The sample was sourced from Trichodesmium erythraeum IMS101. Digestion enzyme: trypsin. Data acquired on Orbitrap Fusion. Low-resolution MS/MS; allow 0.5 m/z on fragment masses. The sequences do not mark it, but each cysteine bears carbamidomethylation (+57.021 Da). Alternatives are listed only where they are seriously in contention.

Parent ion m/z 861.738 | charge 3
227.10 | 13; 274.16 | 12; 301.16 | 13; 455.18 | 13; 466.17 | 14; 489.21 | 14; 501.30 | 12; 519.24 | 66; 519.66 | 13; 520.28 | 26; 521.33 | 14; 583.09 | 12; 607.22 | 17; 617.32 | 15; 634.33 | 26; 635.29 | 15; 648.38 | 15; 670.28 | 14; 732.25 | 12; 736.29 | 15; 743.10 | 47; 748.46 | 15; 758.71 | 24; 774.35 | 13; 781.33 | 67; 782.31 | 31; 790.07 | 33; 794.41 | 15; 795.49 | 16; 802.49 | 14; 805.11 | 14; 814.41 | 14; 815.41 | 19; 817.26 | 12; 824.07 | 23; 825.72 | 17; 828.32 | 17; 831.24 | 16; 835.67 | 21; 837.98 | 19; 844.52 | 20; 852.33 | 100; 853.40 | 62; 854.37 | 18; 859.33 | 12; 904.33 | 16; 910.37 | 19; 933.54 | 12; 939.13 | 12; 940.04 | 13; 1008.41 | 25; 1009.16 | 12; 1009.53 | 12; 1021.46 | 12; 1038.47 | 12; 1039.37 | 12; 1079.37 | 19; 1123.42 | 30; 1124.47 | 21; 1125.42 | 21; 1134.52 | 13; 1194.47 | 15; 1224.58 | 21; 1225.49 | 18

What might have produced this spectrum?
TVHQSQIDESSFTDGVAFDGSSIR (prob. 99%)

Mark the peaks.
y5 at 519.24 | y6 at 634.33 | y7 at 781.33 | y8 at 852.33 | y10 at 1008.41 | y12 at 1224.58 | y16++ at 837.98 | b4 at 466.17 | b7 at 794.41 | b8++ at 455.18 | b9 at 1038.47 | b9++ at 519.66 | b15++ at 817.26 | b11-H2O at 1194.47 | y11 or y21++ at 1123.42 | y7 iso1 at 782.31 | y8 iso1 at 853.40 | y12 iso1 at 1225.49

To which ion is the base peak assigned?
The peak at m/z 852.33 is assigned to y8, which represents the last 8 residues (AFDGSSIR), charge 1+.

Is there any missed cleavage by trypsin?
None were missed.

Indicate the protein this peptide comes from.
Glutamine synthetase (Tery_3834, Q10XZ7), residues 35 to 58.